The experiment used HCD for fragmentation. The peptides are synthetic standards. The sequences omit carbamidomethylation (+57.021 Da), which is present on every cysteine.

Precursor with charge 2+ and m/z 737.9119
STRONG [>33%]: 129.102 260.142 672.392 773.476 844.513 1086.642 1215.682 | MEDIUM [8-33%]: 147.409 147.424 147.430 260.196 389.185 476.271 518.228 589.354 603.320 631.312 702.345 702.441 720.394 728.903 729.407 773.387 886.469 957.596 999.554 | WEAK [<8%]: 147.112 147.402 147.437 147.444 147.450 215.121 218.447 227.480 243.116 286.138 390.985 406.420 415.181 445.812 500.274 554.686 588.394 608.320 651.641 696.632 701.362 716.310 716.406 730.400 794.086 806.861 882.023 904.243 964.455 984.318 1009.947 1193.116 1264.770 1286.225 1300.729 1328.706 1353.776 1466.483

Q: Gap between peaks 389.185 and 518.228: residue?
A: With a residue mass of 129.043, glutamate (E) matches the gap of 129.043.

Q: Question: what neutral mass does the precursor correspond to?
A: 1473.809 Da, obtained as 2 × (m/z − 1.00728).

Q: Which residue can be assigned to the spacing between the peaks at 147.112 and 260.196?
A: A gap of 113.084 fits leucine or isoleucine (L/I), residue mass 113.084.

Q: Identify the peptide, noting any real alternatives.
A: MKEELAALISELK (confidence 0.99)

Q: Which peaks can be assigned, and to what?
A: 147.11 [y1], 260.20 [y2], 476.27 [y4], 589.35 [y5], 702.44 [y6], 773.48 [y7], 844.51 [y8], 957.60 [y9], 1086.64 [y10], 1215.68 [y11], 672.39 [y12^2], 260.14 [b2], 389.19 [b3], 518.23 [b4], 631.31 [b5], 702.35 [b6], 773.39 [b7], 886.47 [b8], 999.55 [b9], 608.32 [b11^2], 1328.71 [b12], 129.10 [y1-H2O], 243.12 [b2-NH3], 603.32 [a5], 728.90 [p-H2O^2], 500.27 [internal KEEL], 729.41 [p-H2O^2 iso1]

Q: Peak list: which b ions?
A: b2, b3, b4, b5, b6, b7, b8, b9, b11 and b12.

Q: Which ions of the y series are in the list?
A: y1, y2, y4, y5, y6, y7, y8, y9, y10, y11 and y12.

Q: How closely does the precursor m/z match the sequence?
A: Since the calculated m/z is 737.9129, the error works out to -1.4 ppm.

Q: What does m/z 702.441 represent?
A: The peak at m/z 702.441 comes from y6, that is, the last 6 residues (LISELK), charge 1+.